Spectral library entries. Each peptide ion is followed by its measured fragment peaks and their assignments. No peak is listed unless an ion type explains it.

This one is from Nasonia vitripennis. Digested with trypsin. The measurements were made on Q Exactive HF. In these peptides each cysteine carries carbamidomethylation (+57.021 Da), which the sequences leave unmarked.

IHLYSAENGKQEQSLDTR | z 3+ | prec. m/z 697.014
251.150; 1.00 b2 | 276.166; 0.84 y2 | 919.948; 0.53 y16^2 | 364.233; 0.43 b3 | 863.404; 0.37 y15^2 |
976.469; 0.27 y8 | 781.875; 0.24 y14^2 | 223.155; 0.20 a2 | 659.314; 0.19 y17^3 | 175.119; 0.16 y1 |
848.410; 0.16 y7 | 719.356; 0.13 y6 | 591.302; 0.12 y5 | 911.432; 0.12 b8-17 | 638.310; 0.10 y11^2 |
581.291; 0.10 y10^2 | 854.900; 0.09 y15-17^2 | 773.370; 0.09 y14-17^2 | 391.193; 0.05 y3 | 1275.620; 0.05 y11 |
815.399; 0.05 b7 M+1 | 814.398; 0.05 b7 | 504.274; 0.04 y4 | 527.299; 0.04 b4 | 186.124; 0.04 int. GK
Confidence: very strong

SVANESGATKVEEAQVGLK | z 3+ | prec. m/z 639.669
865.951; 1.00 y17^2 | 159.113; 0.70 y3^2 | 187.108; 0.28 b2 | 147.113; 0.19 y1 | 709.393; 0.17 y14^2 M+1 |
708.887; 0.17 y14^2 | 773.413; 0.16 y15^2 | 972.542; 0.13 y9 | 873.464; 0.12 y8 | 830.419; 0.11 y16^2 |
857.444; 0.10 y17-17^2 | 856.452; 0.08 y8-17 | 633.996; 0.07 p-17^3 | 665.379; 0.07 y13^2 | 317.216; 0.07 y3
Confidence: very strong

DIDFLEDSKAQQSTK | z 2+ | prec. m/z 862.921
344.145; 1.00 b3 | 1121.542; 0.72 y10 | 201.123; 0.53 a2 | 491.213; 0.42 b4 | 1234.626; 0.41 y11 |
992.500; 0.40 y9 | 748.865; 0.34 y13^2 | 229.118; 0.32 b2 | 877.475; 0.31 y8 | 691.351; 0.30 y12^2 |
662.346; 0.28 y6 | 335.193; 0.20 y3 | 129.102; 0.18 y1-18 | 854.413; 0.15 p-17^2 | 617.818; 0.14 y11^2 |
463.222; 0.14 a4 | 790.442; 0.14 y7 | 263.102; 0.14 int. DF | 1496.725; 0.14 y13 | 591.310; 0.13 y5 |
120.081; 0.12 immonium F | 248.160; 0.12 y2 | 147.113; 0.12 y1 | 853.919; 0.12 p-18^2 | 604.299; 0.11 b5 |
1103.531; 0.11 y10-18 | 376.187; 0.10 int. IDF | 1381.695; 0.10 y12 | 235.107; 0.08 int. DF-28 | 733.339; 0.07 b6 |
1134.532; 0.07 b10 | 561.275; 0.07 y10^2 | 1262.596; 0.06 b11 | 130.087; 0.06 y1-17 | 805.411; 0.06 y14^2 |
574.287; 0.05 y5-17 | 233.166; 0.05 int. FL-28 | 573.298; 0.05 y5-18 | 975.481; 0.05 y9-17 | 974.487; 0.05 y9-18 |
576.303; 0.05 a5 | 740.359; 0.05 y13-18^2 M+1 | 261.160; 0.05 int. FL | 446.226; 0.04 y4-17 | 1116.518; 0.04 b10-18 |
739.853; 0.04 y13-18^2
Confidence: very strong

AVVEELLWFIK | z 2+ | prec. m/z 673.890
143.118; 1.00 a2 | 171.113; 0.83 b2 | 1077.595; 0.52 y8 | 948.553; 0.45 y7 | 593.344; 0.44 y4 |
120.081; 0.39 immonium F | 1176.665; 0.38 y9 | 201.123; 0.33 int. VE-28 | 229.118; 0.32 int. VE | 407.264; 0.31 y3 |
147.112; 0.29 y1 | 706.428; 0.25 y5 | 270.181; 0.20 b3 | 819.516; 0.20 y6 | 260.196; 0.18 y2 |
358.160; 0.15 int. VEE | 129.102; 0.14 y1-18 | 130.086; 0.12 y1-17 | 447.238; 0.09 int. LWF | 334.153; 0.09 int. WF |
300.171; 0.08 int. LW | 372.177; 0.07 int. EEL | 528.270; 0.07 b5 | 259.091; 0.06 int. EE | 159.091; 0.06 immonium W |
171.148; 0.06 int. VV-28 | 641.345; 0.05 b6 | 471.245; 0.05 int. VEEL | 485.259; 0.05 int. EELL | 215.139; 0.05 int. EL-28 |
243.132; 0.04 int. EL | 199.144; 0.04 int. VV | 560.320; 0.04 int. LLWF | 399.222; 0.04 b4
Confidence: very strong

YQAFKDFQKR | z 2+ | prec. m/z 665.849
136.076; 1.00 immonium Y | 1039.568; 0.95 y8 | 292.129; 0.65 b2 | 175.119; 0.42 y1 | 363.165; 0.40 b3 |
693.367; 0.40 y5 | 821.471; 0.37 y6 | 520.289; 0.35 y8^2 | 968.527; 0.34 y7 | 578.342; 0.30 y4 |
575.803; 0.28 y9-17^2 | 657.330; 0.19 p-17^2 | 275.102; 0.17 b2-17 | 676.344; 0.14 y5-17 | 484.768; 0.13 y7^2 |
584.313; 0.13 y9^2 | 575.312; 0.13 y9-18^2 | 303.213; 0.12 y2 | 338.182; 0.07 y5-18^2 | 120.081; 0.06 immonium F |
656.838; 0.06 p-18^2 | 101.072; 0.05 immonium Q | 510.240; 0.04 b4 | 411.234; 0.04 y6^2 | 1167.608; 0.04 y9
Confidence: very strong

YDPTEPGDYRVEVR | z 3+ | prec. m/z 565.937
136.076; 1.00 immonium Y | 709.357; 0.94 y12^2 | 545.785; 0.85 y9^2 | 411.235; 0.72 y6^2 | 660.831; 0.50 y11^2 |
473.240; 0.32 y12^3 | 274.187; 0.31 y2 | 610.306; 0.29 y10^2 | 251.102; 0.27 a2 | 175.119; 0.27 y1 |
279.097; 0.19 b2 | 310.139; 0.14 int. PTE-18 | 700.353; 0.12 y12-18^2 | 597.249; 0.11 int. PTEPGD | 328.149; 0.10 int. PTE
Confidence: very strong